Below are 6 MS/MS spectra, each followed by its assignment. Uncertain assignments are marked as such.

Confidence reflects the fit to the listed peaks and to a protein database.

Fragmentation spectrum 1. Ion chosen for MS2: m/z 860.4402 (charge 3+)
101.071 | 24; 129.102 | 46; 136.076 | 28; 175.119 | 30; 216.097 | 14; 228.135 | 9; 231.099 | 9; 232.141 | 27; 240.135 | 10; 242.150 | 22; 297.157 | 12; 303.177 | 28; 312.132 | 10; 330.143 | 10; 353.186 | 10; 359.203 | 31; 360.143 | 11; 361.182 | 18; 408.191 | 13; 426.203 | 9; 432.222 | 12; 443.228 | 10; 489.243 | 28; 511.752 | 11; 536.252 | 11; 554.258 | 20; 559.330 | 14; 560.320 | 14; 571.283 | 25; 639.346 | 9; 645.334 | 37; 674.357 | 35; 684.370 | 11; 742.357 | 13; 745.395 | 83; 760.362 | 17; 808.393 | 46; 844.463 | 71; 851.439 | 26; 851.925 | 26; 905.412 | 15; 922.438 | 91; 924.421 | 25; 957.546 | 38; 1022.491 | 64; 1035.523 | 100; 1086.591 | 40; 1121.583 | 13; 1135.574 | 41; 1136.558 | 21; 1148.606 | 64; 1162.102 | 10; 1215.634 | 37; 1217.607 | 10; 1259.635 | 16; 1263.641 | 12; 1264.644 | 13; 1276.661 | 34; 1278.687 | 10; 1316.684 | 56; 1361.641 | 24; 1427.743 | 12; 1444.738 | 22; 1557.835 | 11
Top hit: KQGGSQSSYVLQTEELVANKQ[+0.9840]QR
Certainty: 80%
Other possibilities: KQGGSQSSYVLQTEELVAN[+0.9840]KQQR [10%]; KQGGSQSSYVLQTEELVANKQQ[+0.9840]R [10%]
Matched peaks (best match):
101.071  imm Q
136.076  imm Y
175.119  y1
216.097  internal SQ
231.099  internal TE
240.135  b2-NH3
242.150  internal LQ
297.157  b3-NH3
303.177  y2
330.143  internal QGGS
360.143  internal TEE
432.222  y3
443.228  internal ANKQ[+0.9840]
511.752  b10++
560.320  y4
674.357  y5
742.357  b8-H2O
745.395  y6
760.362  b8
844.463  y7
905.412  b9-H2O
957.546  y8
1022.491  b10
1086.591  y9
1135.574  b11
1215.634  y10
1217.607  y22-NH3++
1263.641  b12
1264.644  b12 iso1
1316.684  y11
1444.738  y12
1557.835  y13

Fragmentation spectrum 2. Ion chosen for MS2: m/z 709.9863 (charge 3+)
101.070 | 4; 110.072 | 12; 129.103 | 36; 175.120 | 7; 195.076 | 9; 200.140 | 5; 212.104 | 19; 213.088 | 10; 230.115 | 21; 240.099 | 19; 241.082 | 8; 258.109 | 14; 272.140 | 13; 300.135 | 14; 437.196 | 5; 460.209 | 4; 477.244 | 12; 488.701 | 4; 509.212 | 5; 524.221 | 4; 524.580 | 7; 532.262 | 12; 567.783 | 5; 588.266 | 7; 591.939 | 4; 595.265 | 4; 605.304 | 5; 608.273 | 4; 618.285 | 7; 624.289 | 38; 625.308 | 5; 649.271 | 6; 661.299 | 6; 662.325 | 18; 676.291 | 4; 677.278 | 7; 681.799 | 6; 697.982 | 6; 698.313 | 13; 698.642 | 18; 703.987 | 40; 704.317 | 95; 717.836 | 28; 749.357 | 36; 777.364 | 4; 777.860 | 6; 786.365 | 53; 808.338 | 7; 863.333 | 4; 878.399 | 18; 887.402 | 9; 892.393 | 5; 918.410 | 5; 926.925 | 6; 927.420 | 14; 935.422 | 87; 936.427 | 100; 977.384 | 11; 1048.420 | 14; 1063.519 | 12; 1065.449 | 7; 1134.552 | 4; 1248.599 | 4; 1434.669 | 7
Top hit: QEPW[+15.9949]HGENAKGESGQSTNR
Certainty: 90%
Matched peaks:
101.070  a1
110.072  imm H
175.120  y1
200.140  internal AK
230.115  a2
240.099  b2-H2O
241.082  b2-NH3
258.109  b2
272.140  y2-NH3
300.135  internal PW[+15.9949]
437.196  internal PW[+15.9949]H
477.244  y4
488.701  b8-H2O++
524.221  b9-H2O++
532.262  y10++
567.783  y11++
591.939  y16+++
605.304  y5
624.289  y17+++
662.325  y6
676.291  b5-H2O
681.799  b12-NH3++
703.987  precursor-H2O+++
704.317  precursor-NH3+++
717.836  y14++
749.357  y7
777.364  y15-H2O++
777.860  y15-H2O++ iso1
786.365  y15++
863.333  b7-NH3
878.399  y8
887.402  y16++
926.925  y17-H2O++
927.420  y17-NH3++
935.422  y9
936.427  y9 iso1
977.384  b8-NH3
1048.420  b9-NH3
1063.519  y10
1065.449  b9
1134.552  y11
1248.599  y12
1434.669  y14

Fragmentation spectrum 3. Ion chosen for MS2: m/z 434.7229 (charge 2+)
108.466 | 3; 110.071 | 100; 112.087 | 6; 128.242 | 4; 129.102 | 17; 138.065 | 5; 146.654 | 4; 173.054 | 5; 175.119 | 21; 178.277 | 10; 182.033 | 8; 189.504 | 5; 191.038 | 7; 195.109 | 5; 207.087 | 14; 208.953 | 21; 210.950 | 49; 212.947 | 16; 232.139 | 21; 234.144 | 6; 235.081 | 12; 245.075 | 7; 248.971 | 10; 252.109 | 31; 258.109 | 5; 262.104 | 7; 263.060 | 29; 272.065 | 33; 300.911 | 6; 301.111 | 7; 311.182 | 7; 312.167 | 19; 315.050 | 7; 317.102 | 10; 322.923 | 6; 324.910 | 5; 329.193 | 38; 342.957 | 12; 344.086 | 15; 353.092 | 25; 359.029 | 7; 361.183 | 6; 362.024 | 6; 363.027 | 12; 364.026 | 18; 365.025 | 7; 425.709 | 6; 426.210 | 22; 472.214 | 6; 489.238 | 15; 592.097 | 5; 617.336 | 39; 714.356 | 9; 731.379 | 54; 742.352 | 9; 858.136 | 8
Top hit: HNKQEGR
Certainty: 99%
Matched peaks:
110.071  imm H
112.087  imm R-NH3
175.119  y1
232.139  y2
235.081  b2-NH3
252.109  b2
258.109  internal QE
361.183  y3
426.210  precursor-NH3++
472.214  y4-NH3
489.238  y4
617.336  y5
714.356  y6-NH3
731.379  y6

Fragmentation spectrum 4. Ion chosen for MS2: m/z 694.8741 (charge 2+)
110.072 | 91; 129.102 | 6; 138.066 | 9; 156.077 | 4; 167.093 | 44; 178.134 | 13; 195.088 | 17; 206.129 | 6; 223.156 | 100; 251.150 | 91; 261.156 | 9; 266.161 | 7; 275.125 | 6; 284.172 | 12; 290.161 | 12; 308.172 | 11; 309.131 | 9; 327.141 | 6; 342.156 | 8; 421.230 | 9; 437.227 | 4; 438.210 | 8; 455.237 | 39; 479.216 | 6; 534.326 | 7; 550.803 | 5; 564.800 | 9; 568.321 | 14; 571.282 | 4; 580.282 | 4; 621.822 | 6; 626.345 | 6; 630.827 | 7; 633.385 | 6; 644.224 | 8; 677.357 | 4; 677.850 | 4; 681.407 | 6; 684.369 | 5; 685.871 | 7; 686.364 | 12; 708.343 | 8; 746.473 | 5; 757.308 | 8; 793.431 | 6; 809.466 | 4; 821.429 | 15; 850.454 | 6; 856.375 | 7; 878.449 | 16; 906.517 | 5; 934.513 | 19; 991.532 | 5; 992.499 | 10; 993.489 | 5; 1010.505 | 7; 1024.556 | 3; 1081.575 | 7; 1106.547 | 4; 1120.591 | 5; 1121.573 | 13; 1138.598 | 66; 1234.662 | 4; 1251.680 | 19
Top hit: HLGGSQQLLH[+57.0215]NK
Certainty: 90%
Matched peaks:
110.072  imm H
129.102  y1-H2O
223.156  a2
251.150  b2
261.156  y2
290.161  b3-H2O
308.172  b3
309.131  internal H[+57.0215]N
437.227  y3-H2O
438.210  y3-NH3
455.237  y3
564.800  b10++
568.321  y4
580.282  b6
621.822  b11++
626.345  y11++
681.407  y5
685.871  precursor-H2O++
686.364  precursor-NH3++
708.343  b7
793.431  a8
809.466  y6
821.429  b8
906.517  a9
934.513  b9
1024.556  y8
1081.575  y9
1120.591  y10-H2O
1121.573  y10-NH3
1138.598  y10
1234.662  y11-NH3
1251.680  y11

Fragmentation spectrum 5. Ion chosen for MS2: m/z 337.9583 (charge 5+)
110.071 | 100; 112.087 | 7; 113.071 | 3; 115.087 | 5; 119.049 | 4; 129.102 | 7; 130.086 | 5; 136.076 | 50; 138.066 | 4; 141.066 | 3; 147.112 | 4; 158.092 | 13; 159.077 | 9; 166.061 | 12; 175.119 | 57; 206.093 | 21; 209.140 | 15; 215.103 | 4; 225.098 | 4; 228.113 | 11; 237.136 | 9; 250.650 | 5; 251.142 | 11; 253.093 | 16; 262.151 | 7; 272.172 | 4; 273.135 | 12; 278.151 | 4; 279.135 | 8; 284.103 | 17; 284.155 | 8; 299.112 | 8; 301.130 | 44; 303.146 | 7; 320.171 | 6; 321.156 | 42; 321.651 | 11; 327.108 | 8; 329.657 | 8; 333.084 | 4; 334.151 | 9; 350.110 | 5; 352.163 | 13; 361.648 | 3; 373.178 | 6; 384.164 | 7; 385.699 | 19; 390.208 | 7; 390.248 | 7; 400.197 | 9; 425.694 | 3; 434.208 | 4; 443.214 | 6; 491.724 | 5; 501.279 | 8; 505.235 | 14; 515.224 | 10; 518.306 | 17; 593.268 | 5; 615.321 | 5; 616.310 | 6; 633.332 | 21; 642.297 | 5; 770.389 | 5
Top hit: TYHVDANDHDQSRK
Certainty: 99%
Matched peaks:
110.071  imm H
112.087  imm R-NH3
129.102  y1-H2O
130.086  y1-NH3
136.076  imm Y
147.112  y1
250.650  y4-H2O++
251.142  y4-NH3++
352.163  internal HVD
384.164  b3-H2O
385.699  y6++
390.248  y3
400.197  internal YHV
434.208  y7-H2O++
443.214  y7++
491.724  y8-NH3++
501.279  y4-NH3
515.224  internal YHVD
518.306  y4
593.268  y10++
615.321  y5-H2O
616.310  y5-NH3
633.332  y5
770.389  y6

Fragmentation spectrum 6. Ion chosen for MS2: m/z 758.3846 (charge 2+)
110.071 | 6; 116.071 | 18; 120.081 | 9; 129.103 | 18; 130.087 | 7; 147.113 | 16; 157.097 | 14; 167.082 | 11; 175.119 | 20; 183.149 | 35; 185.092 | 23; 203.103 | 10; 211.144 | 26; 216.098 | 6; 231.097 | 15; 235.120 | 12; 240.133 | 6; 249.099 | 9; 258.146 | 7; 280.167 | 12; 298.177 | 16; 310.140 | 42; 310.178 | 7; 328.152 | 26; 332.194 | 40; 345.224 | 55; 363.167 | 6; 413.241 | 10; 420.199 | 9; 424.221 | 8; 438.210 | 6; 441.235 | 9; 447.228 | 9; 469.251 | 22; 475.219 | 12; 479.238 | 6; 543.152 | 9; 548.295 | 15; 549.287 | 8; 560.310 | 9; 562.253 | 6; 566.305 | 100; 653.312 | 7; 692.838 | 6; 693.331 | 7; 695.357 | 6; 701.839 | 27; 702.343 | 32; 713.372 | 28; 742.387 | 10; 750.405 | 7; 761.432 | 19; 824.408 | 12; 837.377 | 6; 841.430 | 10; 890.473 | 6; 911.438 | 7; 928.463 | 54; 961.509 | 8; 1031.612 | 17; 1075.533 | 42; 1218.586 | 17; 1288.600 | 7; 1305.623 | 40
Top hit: LPSE[+14.0157]FSQFPHGQK
Certainty: 90%
Matched peaks:
110.071  imm H
120.081  imm F
129.103  y1-H2O
130.087  y1-NH3
147.113  y1
157.097  internal PS-CO
167.082  internal PS-H2O
183.149  a2
185.092  internal PS
203.103  internal SE[+14.0157]-CO
211.144  b2
216.098  internal SQ
231.097  internal SE[+14.0157]
235.120  internal PH
258.146  y2-NH3
280.167  b3-H2O
298.177  b3
310.140  internal PSE[+14.0157]-H2O
328.152  internal PSE[+14.0157]
332.194  y3
363.167  internal FSQ
413.241  a4
420.199  internal PHGQ
441.235  b4
469.251  y4
475.219  internal PSE[+14.0157]F
562.253  internal PSE[+14.0157]FS
566.305  y5
653.312  y11++
692.838  y12-H2O++
693.331  y12-NH3++
701.839  y12++
702.343  y12++ iso1
713.372  y6
824.408  y7-NH3
841.430  y7
911.438  y8-NH3
928.463  y8
1075.533  y9
1218.586  y10
1288.600  y11-NH3
1305.623  y11

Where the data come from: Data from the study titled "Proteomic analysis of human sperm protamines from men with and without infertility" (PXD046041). Biological source: Homo sapiens. The study assesses protamine isoforms and post-translational modifications in human sperm to find how they differ in infertile men with reduced sperm motility or low sperm count. Sperm from fertile normozoospermic men, infertile asthenozoospermic men and infertile oligoasthenoteratozoospermic men were analysed by top-down and bottom-up LC-MS. These bottom-up runs digest gel-isolated protamine bands with trypsin, chymotrypsin or elastase. Peptides were generated by digestion with trypsin. Source instrument: Orbitrap Fusion Lumos.